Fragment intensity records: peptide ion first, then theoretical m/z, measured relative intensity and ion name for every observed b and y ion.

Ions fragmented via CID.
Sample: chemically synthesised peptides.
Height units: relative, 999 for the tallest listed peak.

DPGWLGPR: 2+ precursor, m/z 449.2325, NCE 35
    (175.119 30) y1
    (213.087 120) b2
    (270.108 160) b3
    (272.172 90) y2
    (329.193 809) y3
    (343.193 30) y6++
    (391.719 270) y7++
    (442.277 999) y4
    (456.188 240) b4
    (569.272 509) b5
    (626.293 70) b6
    (628.357 170) y5
    (685.378 260) y6
    (723.346 10) b7

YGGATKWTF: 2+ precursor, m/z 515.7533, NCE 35
    (166.086 420) y1
    (221.092 290) b2
    (267.134 220) y2
    (278.114 200) b3
    (349.151 210) b4
    (382.690 20) b7++
    (405.711 10) y7++
    (433.214 310) b8++
    (434.222 100) y8++
    (450.198 130) b5
    (453.213 110) y3
    (578.293 160) b6
    (581.308 200) y4
    (682.356 589) y5
    (753.393 130) y6
    (764.373 320) b7
    (810.414 480) y7
    (865.420 999) b8
    (867.436 240) y8

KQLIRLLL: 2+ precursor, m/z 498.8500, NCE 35
    (242.168 10) b4++
    (245.186 20) y2
    (257.161 40) b2
    (320.219 20) b5++
    (370.245 40) b3
    (376.761 70) b6++
    (433.303 599) b7++
    (434.803 40) y7++
    (483.329 30) b4
    (514.371 100) y4
    (627.455 220) y5
    (639.430 50) b5
    (740.539 699) y6
    (752.514 70) b6
    (865.598 30) b7
    (868.598 999) y7

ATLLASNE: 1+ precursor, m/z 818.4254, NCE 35
    (262.103 83) y2
    (286.176 83) b3
    (349.135 83) y3
    (399.260 291) b4
    (420.173 458) y4
    (470.297 999) b5
    (533.257 458) y5
    (557.329 624) b6
    (646.341 416) y6
    (671.372 708) b7
    (747.388 83) y7

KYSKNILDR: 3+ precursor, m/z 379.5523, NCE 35
    (175.119 90) y1
    (258.661 10) y4++
    (290.146 90) y2
    (292.166 20) b2
    (311.171 10) b5++
    (315.682 50) y5++
    (367.713 340) b6++
    (403.230 390) y3
    (423.246 190) y7++
    (424.255 30) b7++
    (481.769 50) b8++
    (504.777 999) y8++
    (507.293 70) b4
    (516.314 170) y4
    (630.357 60) y5

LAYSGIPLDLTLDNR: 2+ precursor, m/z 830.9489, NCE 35
    (289.162 20) y2
    (404.189 10) y3
    (492.245 70) b5
    (517.273 10) y4
    (528.788 10) y9++
    (605.329 270) b6
    (618.321 50) y5
    (657.357 30) y12++
    (702.382 10) b7
    (731.405 50) y6
    (738.888 90) y13++
    (774.407 50) y14++
    (815.466 50) b8
    (846.432 30) y7
    (930.493 70) b9
    (959.516 10) y8
    (1043.577 60) b10
    (1056.568 999) y9
    (1144.625 20) b11
    (1169.652 30) y10
    (1226.674 40) y11
    (1257.709 20) b12
    (1313.706 30) y12
    (1372.736 20) b13
    (1486.779 10) b14

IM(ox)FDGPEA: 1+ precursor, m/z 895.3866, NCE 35
    (261.127 60) b2
    (316.150 90) y3
    (373.172 180) y4
    (408.195 130) b3
    (488.199 180) y5
    (523.222 519) b4
    (580.244 290) b5
    (635.267 999) y6
    (677.296 50) b6
    (782.303 80) y7
    (806.339 919) b7

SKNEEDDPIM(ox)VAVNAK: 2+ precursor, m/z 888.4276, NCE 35
    (330.177 32) b3
    (332.193 113) y3
    (431.261 81) y4
    (458.188 32) b8++
    (459.220 48) b4
    (502.298 226) y5
    (588.262 81) b5
    (601.367 113) y6
    (659.321 32) y12++
    (673.301 32) b12++
    (703.289 322) b6
    (722.835 64) b13++
    (723.843 32) y13++
    (748.402 145) y7
    (779.856 32) b14++
    (780.864 64) y14++
    (815.375 161) b15++
    (818.316 870) b7
    (844.912 64) y15++
    (861.486 64) y8
    (958.539 999) y9
    (1028.453 113) b9
    (1073.566 419) y10
    (1175.489 64) b10
    (1188.593 210) y11
    (1274.557 161) b11
    (1317.635 129) y12
    (1345.594 81) b12
    (1444.662 161) b13
    (1446.678 97) y13
    (1558.705 32) b14
    (1560.721 145) y14
    (1629.742 16) b15

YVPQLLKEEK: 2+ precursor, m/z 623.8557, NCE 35
    (263.139 30) b2
    (276.155 30) y2
    (492.790 999) y8++
    (533.293 20) y4
    (542.324 10) y9++
    (646.377 20) y5
    (759.461 50) y6
    (971.556 40) b8
    (984.572 210) y8
    (1100.599 20) b9

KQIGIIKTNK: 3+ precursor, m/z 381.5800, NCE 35
    (147.113 80) y1
    (302.195 240) y5++
    (327.221 80) b6++
    (358.737 80) y6++
    (362.203 320) y3
    (370.245 999) b3
    (427.266 120) b4
    (441.792 40) b8++
    (443.790 320) y8++
    (490.298 440) y4
    (498.814 839) b9++
    (507.819 639) y9++
    (540.350 160) b5
    (603.382 120) y5
    (653.434 80) b6
    (773.488 80) y7

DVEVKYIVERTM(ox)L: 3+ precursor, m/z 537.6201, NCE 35
    (215.103 149) b2
    (279.137 11) y2
    (344.145 46) b3
    (367.690 11) b6++
    (380.185 34) y3
    (382.702 103) y6++
    (424.232 103) b7++
    (439.244 23) y7++
    (443.214 69) b4
    (473.766 115) b8++
    (520.776 103) y8++
    (571.309 23) b5
    (584.823 57) y9++
    (616.338 57) b10++
    (634.358 161) y10++
    (665.329 230) y5
    (666.862 115) b11++
    (698.879 999) y11++
    (734.372 57) b6
    (740.379 562) b12++
    (748.413 11) y12++
    (764.397 126) y6
    (847.456 126) b7
    (946.524 11) b8

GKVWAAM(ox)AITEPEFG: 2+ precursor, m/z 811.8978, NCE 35
    (352.150 20) y3
    (449.203 759) y4
    (471.271 40) b4
    (542.309 60) b5
    (578.246 90) y5
    (613.346 60) b6
    (636.326 30) b12++
    (679.293 210) y6
    (700.848 100) b13++
    (760.381 220) b7
    (774.382 659) b14++
    (783.387 20) y14++
    (792.377 90) y7
    (831.418 70) b8
    (863.415 80) y8
    (944.502 430) b9
    (1010.450 50) y9
    (1045.550 180) b10
    (1081.487 40) y10
    (1152.524 40) y11
    (1174.593 999) b11
    (1338.604 20) y12
    (1400.688 60) b13